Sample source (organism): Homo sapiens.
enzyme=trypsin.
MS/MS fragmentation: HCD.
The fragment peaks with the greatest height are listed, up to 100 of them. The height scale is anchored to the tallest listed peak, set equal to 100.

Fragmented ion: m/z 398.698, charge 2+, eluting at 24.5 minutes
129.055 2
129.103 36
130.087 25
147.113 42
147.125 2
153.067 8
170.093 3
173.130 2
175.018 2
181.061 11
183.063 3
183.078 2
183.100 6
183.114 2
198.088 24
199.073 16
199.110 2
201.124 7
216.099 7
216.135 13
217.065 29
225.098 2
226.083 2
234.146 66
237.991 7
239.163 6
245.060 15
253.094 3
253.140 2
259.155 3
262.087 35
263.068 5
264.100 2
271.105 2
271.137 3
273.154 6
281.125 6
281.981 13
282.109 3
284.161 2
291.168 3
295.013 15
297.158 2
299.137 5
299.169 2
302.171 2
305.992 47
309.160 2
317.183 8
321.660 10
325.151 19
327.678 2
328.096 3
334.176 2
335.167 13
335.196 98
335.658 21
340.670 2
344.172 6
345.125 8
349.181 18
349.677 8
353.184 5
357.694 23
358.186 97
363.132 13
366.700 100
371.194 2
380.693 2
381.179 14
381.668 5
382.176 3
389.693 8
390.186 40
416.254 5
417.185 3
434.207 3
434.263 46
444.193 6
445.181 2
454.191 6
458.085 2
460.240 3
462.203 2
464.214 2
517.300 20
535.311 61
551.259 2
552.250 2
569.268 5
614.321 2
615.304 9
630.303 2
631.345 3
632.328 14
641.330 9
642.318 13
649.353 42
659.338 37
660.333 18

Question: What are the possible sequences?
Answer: M(ox)NTVTSK
Conf.: 99%

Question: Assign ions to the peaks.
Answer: 129.10 is y1-H2O, 130.09 is y1-NH3, 147.11 is y1, 173.13 is int TV-CO, 183.11 is int TV-H2O, 198.09 is b2-CH4SO, 201.12 is int TV, 216.10 is int NT, 216.14 is y2-H2O, 234.15 is y2, 245.06 is b2-NH3, 259.16 is y5-H2O 2+, 262.09 is b2, 284.16 is int TVT-H2O, 299.14 is b3-CH4SO, 302.17 is int TVT, 317.18 is y3-H2O, 335.20 is y3, 345.13 is b3-H2O, 363.13 is b3, 366.70 is precursor-CH4SO 2+, 389.69 is precursor-H2O 2+, 390.19 is precursor-NH3 2+, 416.25 is y4-H2O, 434.21 is a4, 434.26 is y4, 444.19 is b4-H2O, 445.18 is b4-NH3, 462.20 is b4, 517.30 is y5-H2O, 535.31 is y5, 631.35 is y6-H2O, 632.33 is y6-NH3, 649.35 is y6